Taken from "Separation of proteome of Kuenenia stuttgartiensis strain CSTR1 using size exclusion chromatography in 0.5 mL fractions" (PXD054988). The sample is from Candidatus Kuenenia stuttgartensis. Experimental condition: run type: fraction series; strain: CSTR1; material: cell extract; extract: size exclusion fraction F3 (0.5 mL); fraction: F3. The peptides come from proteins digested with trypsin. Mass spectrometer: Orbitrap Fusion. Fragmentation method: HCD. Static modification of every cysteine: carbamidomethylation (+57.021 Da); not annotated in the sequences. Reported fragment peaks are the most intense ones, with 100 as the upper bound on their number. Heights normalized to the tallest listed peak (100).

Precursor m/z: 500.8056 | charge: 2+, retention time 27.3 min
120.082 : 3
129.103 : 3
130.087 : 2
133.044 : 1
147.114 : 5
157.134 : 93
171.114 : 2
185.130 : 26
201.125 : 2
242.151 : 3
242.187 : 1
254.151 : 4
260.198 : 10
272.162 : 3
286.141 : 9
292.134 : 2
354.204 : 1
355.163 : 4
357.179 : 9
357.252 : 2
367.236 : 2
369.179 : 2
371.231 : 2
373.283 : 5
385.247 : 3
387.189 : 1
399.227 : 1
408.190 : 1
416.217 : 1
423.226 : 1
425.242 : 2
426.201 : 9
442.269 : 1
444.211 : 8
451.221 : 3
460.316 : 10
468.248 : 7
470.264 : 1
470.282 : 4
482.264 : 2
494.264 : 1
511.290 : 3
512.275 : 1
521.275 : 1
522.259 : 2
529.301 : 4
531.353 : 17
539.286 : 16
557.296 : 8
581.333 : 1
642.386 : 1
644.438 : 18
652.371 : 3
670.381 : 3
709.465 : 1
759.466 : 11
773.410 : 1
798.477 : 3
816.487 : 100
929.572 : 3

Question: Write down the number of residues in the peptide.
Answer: Peptide length = 10 residues.

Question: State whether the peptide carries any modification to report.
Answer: The answer is no.

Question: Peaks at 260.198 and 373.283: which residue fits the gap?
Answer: Observed difference: 113.085. Matching residue: leucine or isoleucine (L/I). Residue mass: 113.084.

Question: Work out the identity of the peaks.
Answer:
129.103	y1-H2O
130.087	y1-NH3
147.114	y1
157.134	a2
171.114	LG internal
185.130	b2
201.125	SI internal
242.151	b3
242.187	y2-H2O
254.151	IAS-H2O internal
260.198	y2
272.162	IAS internal
286.141	LGD internal
357.179	b4
371.231	y7-H2O²⁺
373.283	y3
385.247	IASI internal
387.189	DIAS internal
399.227	LGDI internal
442.269	a5
460.316	y4
470.264	b5
531.353	y5
644.438	y6
759.466	y7
798.477	y8-H2O
816.487	y8
929.572	y9

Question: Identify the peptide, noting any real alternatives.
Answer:
* ALGDIASIIK (99%)